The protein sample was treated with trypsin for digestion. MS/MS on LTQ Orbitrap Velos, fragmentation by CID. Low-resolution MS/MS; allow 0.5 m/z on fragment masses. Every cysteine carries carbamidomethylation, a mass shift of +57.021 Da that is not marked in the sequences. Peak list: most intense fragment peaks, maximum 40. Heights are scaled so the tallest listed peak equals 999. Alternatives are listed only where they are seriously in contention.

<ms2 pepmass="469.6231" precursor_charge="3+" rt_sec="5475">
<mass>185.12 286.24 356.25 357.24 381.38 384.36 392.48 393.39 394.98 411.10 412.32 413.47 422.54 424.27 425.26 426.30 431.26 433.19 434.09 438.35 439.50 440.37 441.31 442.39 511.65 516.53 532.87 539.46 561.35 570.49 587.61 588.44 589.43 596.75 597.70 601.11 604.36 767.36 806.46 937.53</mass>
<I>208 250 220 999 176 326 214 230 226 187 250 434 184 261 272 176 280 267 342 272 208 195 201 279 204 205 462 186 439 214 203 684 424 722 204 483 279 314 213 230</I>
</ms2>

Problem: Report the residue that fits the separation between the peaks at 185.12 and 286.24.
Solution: A difference of 101.12 is observed; it matches threonine (T), residue mass 101.05.

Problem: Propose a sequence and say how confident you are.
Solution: LK[Label:13C(6)15N(2)]GAILTTMLATR[Label:13C(6)15N(4)]
Probability: 0.99
Alternative assignments: none in contention

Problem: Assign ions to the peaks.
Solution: 185.12: y1 | 286.24: y2 | 357.24: y3 | 601.11: y5 | 604.36: b6 | 806.46: b8 | 937.53: b9 | 561.35: b11²⁺ | 393.39: y7-H2O²⁺ | 570.49: y11-H2O²⁺ | 394.98: b8-H2O²⁺

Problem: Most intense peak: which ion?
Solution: For m/z 357.24, the assignment is y3: the last 3 residues (ATR), charge 1+.

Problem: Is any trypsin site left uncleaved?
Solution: Count: 0.

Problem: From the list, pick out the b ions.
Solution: b6, b8, b9 and b11.